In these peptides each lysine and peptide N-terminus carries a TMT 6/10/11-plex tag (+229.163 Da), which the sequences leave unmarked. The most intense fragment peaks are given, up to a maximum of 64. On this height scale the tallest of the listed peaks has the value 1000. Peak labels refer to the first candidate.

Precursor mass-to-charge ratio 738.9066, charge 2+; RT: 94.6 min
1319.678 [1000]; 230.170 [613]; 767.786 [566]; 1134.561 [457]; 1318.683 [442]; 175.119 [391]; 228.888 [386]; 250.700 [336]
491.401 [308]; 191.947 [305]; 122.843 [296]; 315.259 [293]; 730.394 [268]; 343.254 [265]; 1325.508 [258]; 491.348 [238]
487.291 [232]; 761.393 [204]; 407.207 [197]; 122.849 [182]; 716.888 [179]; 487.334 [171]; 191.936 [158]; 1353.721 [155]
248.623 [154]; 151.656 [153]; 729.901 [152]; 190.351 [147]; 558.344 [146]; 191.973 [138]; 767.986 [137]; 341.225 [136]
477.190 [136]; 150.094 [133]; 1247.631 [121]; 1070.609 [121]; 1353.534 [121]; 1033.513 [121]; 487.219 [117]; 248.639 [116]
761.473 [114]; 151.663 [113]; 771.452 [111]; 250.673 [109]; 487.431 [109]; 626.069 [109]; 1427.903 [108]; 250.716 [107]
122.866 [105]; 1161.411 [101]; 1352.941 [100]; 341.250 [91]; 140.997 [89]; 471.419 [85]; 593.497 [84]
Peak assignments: 175.119 is y1 +R, 407.207 is y3 +TM, 1033.513 is y9, 1134.561 is y10 +T, 343.254 is b1 +I, 558.344 is b3 +TN, 771.452 is b5 +VN, 1070.609 is b8 +LGE, 315.259 is a1, 729.901 is p-H2O^2+, 730.394 is p-NH3^2+, 230.170 is cleaved tag
Top hit: ITNVNLGETMR [99%]
Modifications: only the fixed ones; Calculated mass: 1475.7969 Da; Matched intensity: 27%; Cleavages seen: 6 of 10; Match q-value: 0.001; Species: Lacticaseibacillus rhamnosus; Observed mass: 1475.799 Da

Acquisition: Taxon: Lacticaseibacillus rhamnosus. Vesicles lysed in 8 M urea, reduced with DTT, alkylated with iodoacetamide, trypsin digested, C18 desalted, TMT 6-plex labelled and pooled; nano-LC on PepMap C18 50 cm, 180 min gradient, Orbitrap Exploris 480. Digestion of the proteins employed trypsin. For these spectra the fragmentation method was HCD.